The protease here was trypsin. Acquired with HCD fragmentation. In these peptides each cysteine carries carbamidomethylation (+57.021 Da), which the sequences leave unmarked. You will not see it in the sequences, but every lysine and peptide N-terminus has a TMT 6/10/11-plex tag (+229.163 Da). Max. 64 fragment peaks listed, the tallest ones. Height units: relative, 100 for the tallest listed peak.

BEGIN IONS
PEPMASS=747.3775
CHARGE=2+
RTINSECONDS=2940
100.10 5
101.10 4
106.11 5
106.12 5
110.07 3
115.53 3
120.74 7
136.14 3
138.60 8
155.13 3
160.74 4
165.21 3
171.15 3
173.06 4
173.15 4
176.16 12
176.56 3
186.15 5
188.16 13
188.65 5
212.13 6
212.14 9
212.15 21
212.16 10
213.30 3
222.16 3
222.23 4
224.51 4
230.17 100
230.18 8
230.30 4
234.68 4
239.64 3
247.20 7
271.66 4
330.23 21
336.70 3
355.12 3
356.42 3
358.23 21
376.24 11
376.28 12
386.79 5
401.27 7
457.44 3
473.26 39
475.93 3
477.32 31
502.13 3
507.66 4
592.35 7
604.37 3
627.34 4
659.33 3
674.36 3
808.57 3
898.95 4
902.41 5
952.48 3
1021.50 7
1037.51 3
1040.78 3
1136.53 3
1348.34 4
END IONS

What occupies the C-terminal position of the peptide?
K = lysine.

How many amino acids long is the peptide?
9 residues.

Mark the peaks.
y1 (376.28) | y2 (477.32) | y3 (592.35) | y7 (1021.50) | y8 (1136.53) | b1 (358.23) | b2 (473.26) | b4 (659.33) | b6 (902.41) | a1 (330.23) | whole tag (230.17)

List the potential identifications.
QN(deam)GEQDDTK (confidence 0.99)

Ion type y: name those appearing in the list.
y1, y2, y3, y7 and y8.